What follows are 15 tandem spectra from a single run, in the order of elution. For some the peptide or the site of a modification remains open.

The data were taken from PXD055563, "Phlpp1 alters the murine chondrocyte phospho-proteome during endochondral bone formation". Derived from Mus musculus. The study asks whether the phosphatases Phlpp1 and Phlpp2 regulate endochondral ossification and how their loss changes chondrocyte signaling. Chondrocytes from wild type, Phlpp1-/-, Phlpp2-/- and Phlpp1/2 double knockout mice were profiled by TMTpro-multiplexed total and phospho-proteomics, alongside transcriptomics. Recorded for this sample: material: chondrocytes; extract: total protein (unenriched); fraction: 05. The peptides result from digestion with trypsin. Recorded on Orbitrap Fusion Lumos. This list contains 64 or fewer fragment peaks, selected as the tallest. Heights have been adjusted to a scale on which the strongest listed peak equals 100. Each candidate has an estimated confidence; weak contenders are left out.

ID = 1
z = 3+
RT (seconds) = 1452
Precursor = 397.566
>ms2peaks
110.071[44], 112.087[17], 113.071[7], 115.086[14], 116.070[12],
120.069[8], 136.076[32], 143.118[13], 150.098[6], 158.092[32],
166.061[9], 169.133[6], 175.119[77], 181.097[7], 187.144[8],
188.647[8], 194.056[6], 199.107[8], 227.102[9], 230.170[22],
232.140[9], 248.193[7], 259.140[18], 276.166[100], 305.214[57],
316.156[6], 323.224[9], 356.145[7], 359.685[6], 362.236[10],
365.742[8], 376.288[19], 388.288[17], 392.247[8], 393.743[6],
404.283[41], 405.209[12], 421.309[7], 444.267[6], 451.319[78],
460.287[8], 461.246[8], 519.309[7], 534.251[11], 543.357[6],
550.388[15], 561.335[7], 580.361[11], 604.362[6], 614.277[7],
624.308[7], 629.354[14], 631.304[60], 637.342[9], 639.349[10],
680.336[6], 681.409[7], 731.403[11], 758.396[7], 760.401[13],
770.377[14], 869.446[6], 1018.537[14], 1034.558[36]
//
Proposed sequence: [TMTpro]-VRPEETR (prob. 0.99)
Peak assignments:
- 112.087: imm(R-17)
- 158.092: y1-17
- 175.119: y1
- 259.140: y2-17
- 276.166: y2
- 305.214: tag ion
- 316.156: y5(2+)
- 356.145: int. PEE
- 376.288: a1
- 393.743: b4(2+)
- 404.283: b1
- 405.209: y3
- 534.251: y4
- 543.357: b2-17
- 614.277: y5-17
- 631.304: y5
- 770.377: y6-17

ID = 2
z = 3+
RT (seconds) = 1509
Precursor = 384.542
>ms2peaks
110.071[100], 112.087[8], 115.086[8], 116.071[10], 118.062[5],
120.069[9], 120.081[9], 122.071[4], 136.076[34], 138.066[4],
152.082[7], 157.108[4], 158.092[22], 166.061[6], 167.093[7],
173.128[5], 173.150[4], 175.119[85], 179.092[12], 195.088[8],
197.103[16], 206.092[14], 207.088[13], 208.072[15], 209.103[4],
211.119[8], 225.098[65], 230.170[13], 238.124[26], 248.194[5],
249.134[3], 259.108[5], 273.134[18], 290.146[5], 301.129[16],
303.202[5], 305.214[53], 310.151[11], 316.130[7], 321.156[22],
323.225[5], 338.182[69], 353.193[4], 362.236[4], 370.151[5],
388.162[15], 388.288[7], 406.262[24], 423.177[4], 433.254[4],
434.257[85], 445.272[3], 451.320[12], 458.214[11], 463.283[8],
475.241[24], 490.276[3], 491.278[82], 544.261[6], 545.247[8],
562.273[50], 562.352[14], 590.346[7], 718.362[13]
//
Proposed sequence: [TMTpro]-EGVSHYR (prob. 0.99)
Peak assignments:
- 110.071: imm(H)
- 112.087: imm(R-17)
- 136.076: imm(Y)
- 157.108: y1-18
- 158.092: y1-17
- 175.119: y1
- 197.103: int. SH-28
- 207.088: int. SH-18
- 225.098: int. SH
- 238.124: y3(2+)
- 273.134: int. HY-28
- 301.129: int. HY
- 305.214: tag ion
- 321.156: y2-17
- 338.182: y2
- 370.151: int. SHY-18
- 388.162: int. SHY
- 406.262: a1
- 434.257: b1
- 458.214: y3-17
- 463.283: a2
- 475.241: y3
- 491.278: b2
- 544.261: y4-18
- 545.247: y4-17
- 562.273: y4
- 562.352: a3
- 590.346: b3
- 718.362: y6

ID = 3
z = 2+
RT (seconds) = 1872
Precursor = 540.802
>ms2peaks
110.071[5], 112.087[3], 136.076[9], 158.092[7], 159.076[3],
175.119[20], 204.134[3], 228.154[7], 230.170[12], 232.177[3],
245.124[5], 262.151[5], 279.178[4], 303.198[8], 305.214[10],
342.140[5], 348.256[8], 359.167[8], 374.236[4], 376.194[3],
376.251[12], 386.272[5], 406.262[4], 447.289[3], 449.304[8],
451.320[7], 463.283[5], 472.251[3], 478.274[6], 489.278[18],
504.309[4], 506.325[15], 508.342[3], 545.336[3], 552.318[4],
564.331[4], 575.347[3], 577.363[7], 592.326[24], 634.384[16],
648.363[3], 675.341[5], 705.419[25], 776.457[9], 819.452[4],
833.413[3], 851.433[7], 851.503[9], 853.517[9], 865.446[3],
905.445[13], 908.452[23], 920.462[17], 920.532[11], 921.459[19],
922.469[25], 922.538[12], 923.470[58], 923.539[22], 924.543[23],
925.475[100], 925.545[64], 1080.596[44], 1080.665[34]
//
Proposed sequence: [TMTpro]-TGELNSR (prob. 0.99)
Peak assignments:
- 112.087: imm(R-17)
- 158.092: y1-17
- 175.119: y1
- 245.124: y2-17
- 262.151: y2
- 305.214: tag ion
- 359.167: y3-17
- 376.194: y3
- 406.262: b1
- 463.283: b2
- 472.251: y4-17
- 489.278: y4
- 564.331: a3
- 592.326: b3
- 675.341: y6
- 819.452: b5
- 1080.596: precursor

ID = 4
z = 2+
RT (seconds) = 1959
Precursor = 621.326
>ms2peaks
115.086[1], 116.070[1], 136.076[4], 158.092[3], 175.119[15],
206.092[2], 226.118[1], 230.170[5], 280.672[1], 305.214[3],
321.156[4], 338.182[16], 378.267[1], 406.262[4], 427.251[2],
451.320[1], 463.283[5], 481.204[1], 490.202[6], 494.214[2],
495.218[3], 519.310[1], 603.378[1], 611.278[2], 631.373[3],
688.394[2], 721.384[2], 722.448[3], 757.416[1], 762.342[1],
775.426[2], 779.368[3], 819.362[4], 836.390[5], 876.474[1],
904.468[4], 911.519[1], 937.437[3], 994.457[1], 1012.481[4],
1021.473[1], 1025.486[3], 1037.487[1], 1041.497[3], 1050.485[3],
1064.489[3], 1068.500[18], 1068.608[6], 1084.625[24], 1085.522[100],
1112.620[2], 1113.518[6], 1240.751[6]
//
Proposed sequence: [TMTpro]-TGPAGSEYR (prob. 0.99)
Peak assignments:
- 136.076: imm(Y)
- 158.092: y1-17
- 175.119: y1
- 226.118: int. GPA
- 305.214: tag ion
- 321.156: y2-17
- 338.182: y2
- 378.267: a1
- 406.262: b1
- 463.283: b2
- 603.378: a4
- 611.278: y5
- 631.373: b4
- 688.394: b5
- 757.416: b6-18
- 762.342: y7-17
- 775.426: b6
- 779.368: y7
- 819.362: y8-17
- 836.390: y8
- 876.474: a7
- 904.468: b7

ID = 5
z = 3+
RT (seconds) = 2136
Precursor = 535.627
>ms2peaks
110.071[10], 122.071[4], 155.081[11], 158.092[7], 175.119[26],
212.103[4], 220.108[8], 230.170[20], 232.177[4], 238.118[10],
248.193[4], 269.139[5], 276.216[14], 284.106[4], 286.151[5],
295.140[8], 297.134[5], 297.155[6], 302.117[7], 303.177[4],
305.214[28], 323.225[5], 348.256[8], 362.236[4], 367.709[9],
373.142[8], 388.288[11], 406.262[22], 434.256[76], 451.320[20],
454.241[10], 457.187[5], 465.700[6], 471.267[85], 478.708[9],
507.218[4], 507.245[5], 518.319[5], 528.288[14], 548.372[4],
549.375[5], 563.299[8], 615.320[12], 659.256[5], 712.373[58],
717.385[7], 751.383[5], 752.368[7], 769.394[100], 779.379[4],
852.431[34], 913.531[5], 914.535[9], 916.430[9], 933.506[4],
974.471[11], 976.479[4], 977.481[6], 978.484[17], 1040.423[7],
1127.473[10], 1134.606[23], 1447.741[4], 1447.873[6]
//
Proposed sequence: [TMTpro]-TRGDLTADPAQR (prob. 0.90)
Peak assignments:
- 158.092: y1-17
- 175.119: y1
- 286.151: y2-17
- 297.155: int. PAQ
- 303.177: y2
- 305.214: tag ion
- 367.709: b4(2+)
- 406.262: b1
- 454.241: y4-17
- 471.267: y4
- 717.385: b4-17
- 1134.606: b8

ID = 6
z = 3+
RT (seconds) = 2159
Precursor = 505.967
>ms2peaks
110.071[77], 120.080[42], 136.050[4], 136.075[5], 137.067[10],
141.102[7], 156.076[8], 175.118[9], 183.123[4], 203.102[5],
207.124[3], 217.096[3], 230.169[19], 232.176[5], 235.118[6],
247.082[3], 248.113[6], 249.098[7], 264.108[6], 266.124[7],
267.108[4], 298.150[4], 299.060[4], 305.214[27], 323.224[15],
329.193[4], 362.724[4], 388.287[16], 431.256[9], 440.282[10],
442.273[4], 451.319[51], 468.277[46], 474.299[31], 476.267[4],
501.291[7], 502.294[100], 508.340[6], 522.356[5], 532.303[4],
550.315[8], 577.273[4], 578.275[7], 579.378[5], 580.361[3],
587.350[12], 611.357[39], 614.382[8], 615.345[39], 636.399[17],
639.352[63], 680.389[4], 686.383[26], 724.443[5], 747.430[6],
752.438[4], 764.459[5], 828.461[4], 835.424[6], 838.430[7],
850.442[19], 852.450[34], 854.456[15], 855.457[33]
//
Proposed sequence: [TMTpro]-AYRGQGQK[TMTpro] (prob. 0.90)
Peak assignments:
- 136.075: imm(Y)
- 305.214: tag ion
- 451.319: y1
- 579.378: y2
- 636.399: y3
- 724.443: a4
- 747.430: y4-17
- 752.438: b4
- 764.459: y4

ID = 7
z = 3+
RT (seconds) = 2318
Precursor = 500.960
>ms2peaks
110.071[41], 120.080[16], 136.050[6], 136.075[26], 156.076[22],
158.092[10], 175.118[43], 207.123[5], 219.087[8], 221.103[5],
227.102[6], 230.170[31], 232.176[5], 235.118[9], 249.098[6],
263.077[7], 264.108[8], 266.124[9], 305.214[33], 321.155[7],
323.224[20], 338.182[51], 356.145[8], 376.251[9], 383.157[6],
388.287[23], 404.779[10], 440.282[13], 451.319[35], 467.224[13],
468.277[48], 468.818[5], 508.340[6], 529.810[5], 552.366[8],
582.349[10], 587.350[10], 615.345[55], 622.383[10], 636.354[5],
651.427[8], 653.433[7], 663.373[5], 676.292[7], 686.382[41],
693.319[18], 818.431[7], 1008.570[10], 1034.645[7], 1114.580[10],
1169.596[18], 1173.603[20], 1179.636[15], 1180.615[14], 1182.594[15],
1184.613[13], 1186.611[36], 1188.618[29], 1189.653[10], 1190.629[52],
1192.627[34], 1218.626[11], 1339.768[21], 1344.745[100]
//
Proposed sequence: [TMTpro]-AK[TMTpro]PEEYR (prob. 0.99)
Peak assignments:
- 136.075: imm(Y)
- 158.092: y1-17
- 175.118: y1
- 305.214: tag ion
- 321.155: y2-17
- 338.182: y2
- 376.251: b1
- 404.779: b2(2+)
- 467.224: y3
- 582.349: b5(2+)
- 676.292: y5-17
- 693.319: y5
- 1034.645: b4

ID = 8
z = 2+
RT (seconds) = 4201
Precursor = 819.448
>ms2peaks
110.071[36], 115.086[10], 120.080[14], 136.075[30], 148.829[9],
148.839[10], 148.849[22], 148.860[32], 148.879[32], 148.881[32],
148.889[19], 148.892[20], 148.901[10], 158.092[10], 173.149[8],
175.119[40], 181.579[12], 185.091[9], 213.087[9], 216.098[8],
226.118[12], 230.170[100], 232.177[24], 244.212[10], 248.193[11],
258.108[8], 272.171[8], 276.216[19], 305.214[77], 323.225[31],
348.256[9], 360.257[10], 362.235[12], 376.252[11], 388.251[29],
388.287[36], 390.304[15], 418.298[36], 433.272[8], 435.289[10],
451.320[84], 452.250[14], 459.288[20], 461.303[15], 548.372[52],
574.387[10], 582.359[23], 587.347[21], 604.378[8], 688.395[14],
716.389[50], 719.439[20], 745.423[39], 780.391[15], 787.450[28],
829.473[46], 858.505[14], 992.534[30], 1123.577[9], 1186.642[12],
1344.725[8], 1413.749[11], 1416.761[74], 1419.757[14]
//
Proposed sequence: [TMTpro]-M[Oxidation]AQELYMK[TMTpro] (prob. 0.99)
Peak assignments:
- 136.075: imm(Y)
- 305.214: tag ion
- 451.320: y1
- 452.250: b1
- 459.288: b2-64
- 582.359: y2
- 587.347: b3-64
- 716.389: b4-64
- 745.423: y3
- 780.391: b4
- 787.450: precursor-64(2+)
- 829.473: b5-64
- 858.505: y4
- 992.534: b6-64
- 1123.577: b7-64
- 1186.642: y7

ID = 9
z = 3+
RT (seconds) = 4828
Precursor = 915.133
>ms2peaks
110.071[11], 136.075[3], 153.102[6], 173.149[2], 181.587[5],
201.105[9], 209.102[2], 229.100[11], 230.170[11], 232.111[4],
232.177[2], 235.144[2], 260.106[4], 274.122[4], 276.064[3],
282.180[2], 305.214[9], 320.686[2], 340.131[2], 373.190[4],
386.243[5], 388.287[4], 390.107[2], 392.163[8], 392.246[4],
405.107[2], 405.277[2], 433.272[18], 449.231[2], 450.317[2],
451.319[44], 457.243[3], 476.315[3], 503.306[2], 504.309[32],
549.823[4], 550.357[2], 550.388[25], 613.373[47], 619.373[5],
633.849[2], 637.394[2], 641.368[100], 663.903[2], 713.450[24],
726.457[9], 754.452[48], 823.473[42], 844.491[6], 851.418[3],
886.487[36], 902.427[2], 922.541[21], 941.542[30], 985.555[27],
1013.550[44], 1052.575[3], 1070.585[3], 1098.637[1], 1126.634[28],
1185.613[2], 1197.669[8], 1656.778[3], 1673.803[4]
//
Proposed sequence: [TMTpro]-QAHLC[Carbamidomethyl]VLASNC[Carbamidomethyl]DEPMYVK[TMTpro] (prob. 0.99)
Peak assignments:
- 110.071: imm(H)
- 136.075: imm(Y)
- 201.105: int. PM-28
- 209.102: int. AH
- 229.100: int. PM
- 232.111: int. C[Carbamidomethyl]V-28
- 260.106: int. C[Carbamidomethyl]V
- 274.122: int. LC[Carbamidomethyl]
- 276.064: int. C[Carbamidomethyl]D
- 305.214: tag ion
- 373.190: int. LC[Carbamidomethyl]V
- 390.107: int. NC[Carbamidomethyl]D
- 392.163: int. PMY
- 405.107: int. C[Carbamidomethyl]DE
- 405.277: a1
- 433.272: b1
- 449.231: b5-17(2+)
- 451.319: y1
- 476.315: a2
- 504.309: b2
- 550.388: y2
- 613.373: a3
- 633.849: b9-18(2+)
- 641.368: b3
- 713.450: y3
- 726.457: a4
- 754.452: b4
- 844.491: y4
- 941.542: y5
- 985.555: a6
- 1013.550: b6
- 1052.575: y6-18
- 1070.585: y6
- 1098.637: a7
- 1126.634: b7
- 1185.613: y7
- 1197.669: b8
- 1656.778: b12-17
- 1673.803: b12

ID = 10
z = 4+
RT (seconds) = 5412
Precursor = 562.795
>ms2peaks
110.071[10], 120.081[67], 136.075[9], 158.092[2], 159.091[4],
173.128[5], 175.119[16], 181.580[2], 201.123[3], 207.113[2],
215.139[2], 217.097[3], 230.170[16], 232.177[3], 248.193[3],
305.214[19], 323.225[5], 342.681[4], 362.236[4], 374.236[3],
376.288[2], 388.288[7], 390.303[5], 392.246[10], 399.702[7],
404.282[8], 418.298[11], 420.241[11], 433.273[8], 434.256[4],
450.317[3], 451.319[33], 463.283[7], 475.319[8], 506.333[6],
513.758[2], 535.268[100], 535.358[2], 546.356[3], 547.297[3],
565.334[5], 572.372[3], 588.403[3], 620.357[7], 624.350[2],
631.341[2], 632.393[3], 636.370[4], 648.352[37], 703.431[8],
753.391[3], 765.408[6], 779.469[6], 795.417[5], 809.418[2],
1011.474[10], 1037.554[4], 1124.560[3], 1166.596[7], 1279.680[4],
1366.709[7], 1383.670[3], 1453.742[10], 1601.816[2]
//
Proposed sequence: [TMTpro]-DDIFSSLEEEGK[TMTpro]DR (prob. 0.99)
Peak assignments:
- 120.081: imm(F)
- 158.092: y1-17
- 173.128: int. SL-28
- 175.119: y1
- 201.123: int. SL
- 305.214: tag ion
- 392.246: a1
- 420.241: b1
- 535.268: b2
- 620.357: a3
- 631.341: y8-18(2+)
- 648.352: b3
- 779.469: y4
- 795.417: b4
- 1037.554: y6
- 1166.596: y7
- 1279.680: y8
- 1366.709: y9
- 1453.742: y10

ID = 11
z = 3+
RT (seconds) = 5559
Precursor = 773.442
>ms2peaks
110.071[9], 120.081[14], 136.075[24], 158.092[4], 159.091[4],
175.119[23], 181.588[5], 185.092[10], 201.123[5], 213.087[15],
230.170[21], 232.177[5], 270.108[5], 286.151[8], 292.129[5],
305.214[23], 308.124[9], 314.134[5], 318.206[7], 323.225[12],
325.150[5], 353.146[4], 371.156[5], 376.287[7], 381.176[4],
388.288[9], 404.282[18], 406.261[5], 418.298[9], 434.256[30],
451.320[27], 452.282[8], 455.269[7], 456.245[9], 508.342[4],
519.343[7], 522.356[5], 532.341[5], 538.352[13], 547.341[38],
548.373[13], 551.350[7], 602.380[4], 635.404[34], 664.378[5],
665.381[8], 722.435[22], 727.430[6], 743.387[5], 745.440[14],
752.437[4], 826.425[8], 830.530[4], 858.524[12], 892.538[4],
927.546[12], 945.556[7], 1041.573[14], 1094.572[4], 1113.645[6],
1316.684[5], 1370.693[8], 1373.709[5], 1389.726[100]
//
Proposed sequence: [TMTpro]-ELPTLSPAPDTGLSPSK[TMTpro] (prob. 0.99)
Peak assignments:
- 305.214: tag ion
- 314.134: int. PDT
- 318.206: y3(2+)
- 371.156: int. PDTG
- 381.176: int. PAPD
- 406.261: a1
- 434.256: b1
- 451.320: y1
- 519.343: a2
- 538.352: y2
- 547.341: b2
- 635.404: y3
- 722.435: y4
- 727.430: b4-18
- 745.440: b4
- 830.530: a5
- 858.524: b5
- 892.538: y6
- 927.546: b6-18
- 945.556: b6
- 1113.645: b8

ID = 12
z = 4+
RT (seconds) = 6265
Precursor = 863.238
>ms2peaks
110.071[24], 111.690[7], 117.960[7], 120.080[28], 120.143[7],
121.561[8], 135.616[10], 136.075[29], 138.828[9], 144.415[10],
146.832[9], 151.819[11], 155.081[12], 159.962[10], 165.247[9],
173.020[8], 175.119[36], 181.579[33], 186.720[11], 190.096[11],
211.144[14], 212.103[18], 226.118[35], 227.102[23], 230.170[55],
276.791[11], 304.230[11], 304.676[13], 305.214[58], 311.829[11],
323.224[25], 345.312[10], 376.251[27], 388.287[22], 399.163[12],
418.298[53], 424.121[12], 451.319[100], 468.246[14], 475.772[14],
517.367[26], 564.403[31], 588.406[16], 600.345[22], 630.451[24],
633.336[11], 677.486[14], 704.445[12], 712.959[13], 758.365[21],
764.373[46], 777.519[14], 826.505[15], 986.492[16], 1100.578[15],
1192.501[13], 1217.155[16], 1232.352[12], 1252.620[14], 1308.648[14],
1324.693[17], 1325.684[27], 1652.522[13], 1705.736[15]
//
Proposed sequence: [TMTpro]-IVIFQSK[TMTpro]PEIQYAPQLEQEPTNLR (prob. 0.90)
Peak assignments:
- 120.080: imm(F)
- 136.075: imm(Y)
- 175.119: y1
- 305.214: tag ion
- 418.298: b1
- 468.246: int. PEIQ
- 517.367: b2
- 600.345: y5
- 630.451: b3
- 704.445: b7-17(2+)
- 712.959: b7(2+)
- 777.519: b4
- 986.492: y8
- 1324.693: y11

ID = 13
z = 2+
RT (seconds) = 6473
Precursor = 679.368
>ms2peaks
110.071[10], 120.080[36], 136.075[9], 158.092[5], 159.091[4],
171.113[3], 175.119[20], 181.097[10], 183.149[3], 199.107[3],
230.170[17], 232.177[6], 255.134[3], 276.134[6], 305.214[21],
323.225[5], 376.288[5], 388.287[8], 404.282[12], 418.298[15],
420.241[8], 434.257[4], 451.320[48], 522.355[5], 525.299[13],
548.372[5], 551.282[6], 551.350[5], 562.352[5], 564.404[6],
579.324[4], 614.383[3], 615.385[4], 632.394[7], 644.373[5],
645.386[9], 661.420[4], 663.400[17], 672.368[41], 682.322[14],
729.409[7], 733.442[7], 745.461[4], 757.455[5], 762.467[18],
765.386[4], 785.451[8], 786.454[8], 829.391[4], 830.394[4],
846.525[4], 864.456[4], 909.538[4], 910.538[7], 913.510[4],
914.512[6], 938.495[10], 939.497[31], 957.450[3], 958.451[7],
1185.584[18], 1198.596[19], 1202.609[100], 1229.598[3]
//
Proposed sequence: [TMTpro]-DMMFQLLR (prob. 0.99)
Peak assignments:
- 120.080: imm(F)
- 158.092: y1-17
- 175.119: y1
- 305.214: tag ion
- 420.241: b1
- 551.282: b2
- 682.322: b3
- 829.391: b4
- 938.495: y7
- 957.450: b5

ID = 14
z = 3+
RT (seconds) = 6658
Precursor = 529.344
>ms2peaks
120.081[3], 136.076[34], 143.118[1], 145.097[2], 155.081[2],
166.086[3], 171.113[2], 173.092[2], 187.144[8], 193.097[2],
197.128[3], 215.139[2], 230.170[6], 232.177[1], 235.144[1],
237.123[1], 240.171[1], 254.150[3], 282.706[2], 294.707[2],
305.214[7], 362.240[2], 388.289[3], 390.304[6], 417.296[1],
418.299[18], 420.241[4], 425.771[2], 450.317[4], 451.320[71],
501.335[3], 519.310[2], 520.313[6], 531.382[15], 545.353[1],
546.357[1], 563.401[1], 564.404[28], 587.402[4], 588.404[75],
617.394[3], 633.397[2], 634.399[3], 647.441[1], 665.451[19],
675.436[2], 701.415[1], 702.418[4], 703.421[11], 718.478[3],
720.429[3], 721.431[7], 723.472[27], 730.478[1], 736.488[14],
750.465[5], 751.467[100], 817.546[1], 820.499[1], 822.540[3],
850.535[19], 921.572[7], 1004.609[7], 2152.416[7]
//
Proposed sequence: [TMTpro]-LLGYVATLK[TMTpro] (prob. 0.99)
Peak assignments:
- 136.076: imm(Y)
- 143.118: int. LG-28
- 145.097: int. AT-28
- 155.081: int. AT-18
- 171.113: int. LG
- 173.092: int. AT
- 187.144: int. TL-28
- 197.128: int. TL-18
- 215.139: int. TL
- 282.706: y2(2+)
- 305.214: tag ion
- 390.304: a1
- 418.299: b1
- 451.320: y1
- 531.382: b2
- 564.404: y2
- 588.404: b3
- 647.441: y3-18
- 665.451: y3
- 718.478: y4-18
- 723.472: a4
- 736.488: y4
- 751.467: b4
- 817.546: y5-18
- 822.540: a5
- 850.535: b5
- 921.572: b6
- 1004.609: b7-18

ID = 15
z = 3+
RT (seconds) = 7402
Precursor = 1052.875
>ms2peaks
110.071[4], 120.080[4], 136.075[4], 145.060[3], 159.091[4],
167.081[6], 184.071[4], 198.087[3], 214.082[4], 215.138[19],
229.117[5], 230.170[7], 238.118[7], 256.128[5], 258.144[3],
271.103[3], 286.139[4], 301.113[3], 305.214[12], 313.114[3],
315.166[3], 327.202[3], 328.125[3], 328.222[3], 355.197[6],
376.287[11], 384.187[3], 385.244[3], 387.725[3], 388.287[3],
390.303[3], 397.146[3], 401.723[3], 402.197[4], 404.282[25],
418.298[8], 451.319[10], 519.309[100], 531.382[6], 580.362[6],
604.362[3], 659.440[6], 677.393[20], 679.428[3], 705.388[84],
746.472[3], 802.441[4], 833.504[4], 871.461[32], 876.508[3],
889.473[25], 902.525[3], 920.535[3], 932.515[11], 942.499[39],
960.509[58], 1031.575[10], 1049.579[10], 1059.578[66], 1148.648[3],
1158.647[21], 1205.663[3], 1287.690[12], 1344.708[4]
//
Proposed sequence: [TMTpro]-ILQSSSEVGYDAMLGDFVNM[Oxidation]VEK[TMTpro] (prob. 0.60); alternatively [TMTpro]-ILQSSSEVGYDAM[Oxidation]LGDFVNMVEK[TMTpro] (prob. 0.30)
The site of the modification is ambiguous.
Peak assignments (top candidate):
- 120.080: imm(F)
- 136.075: imm(Y)
- 305.214: tag ion
- 390.303: a1
- 418.298: b1
- 451.319: y1
- 531.382: b2
- 580.362: y2
- 659.440: b3
- 679.428: y3
- 746.472: b4
- 833.504: b5
- 876.508: y5-64
- 902.525: b6-18
- 920.535: b6
- 1031.575: b7-18
- 1049.579: b7
- 1148.648: b8
- 1205.663: b9